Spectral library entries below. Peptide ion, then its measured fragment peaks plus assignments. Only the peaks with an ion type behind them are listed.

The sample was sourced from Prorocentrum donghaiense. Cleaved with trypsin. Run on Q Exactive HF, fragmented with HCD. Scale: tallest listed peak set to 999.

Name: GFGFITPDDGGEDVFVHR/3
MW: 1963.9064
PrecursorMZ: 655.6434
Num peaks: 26
120.081 999 imm. F
171.112 51 internal TP-CO
175.118 248 y1
177.102 925 a2
187.143 87 internal IT-CO
199.108 27 internal TP
205.097 407 b2
213.087 88 internal PD
215.138 93 internal IT
262.117 292 b3
312.176 215 y2
318.179 47 internal GFI
328.113 124 internal PDD
381.192 126 a4
409.189 43 b4
411.246 99 y3
419.229 29 internal GFIT
558.313 193 y4
657.382 117 y5
671.812 29 y12^2
772.408 101 y6
958.476 37 y8
1015.487 118 y9
1130.514 109 y10
1245.550 135 y11
1342.589 116 y12
Match probability: 99%

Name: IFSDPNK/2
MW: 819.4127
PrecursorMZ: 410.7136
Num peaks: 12
120.081 945 imm. F
129.102 301 y1-H2O
130.086 58 y1-NH3
147.112 93 y1
212.102 357 internal PN
233.165 645 a2
261.156 251 b2
340.198 42 y3-H2O
341.182 190 y3-NH3
358.208 999 y3
560.268 252 b5
707.334 376 y6
Match probability: 98%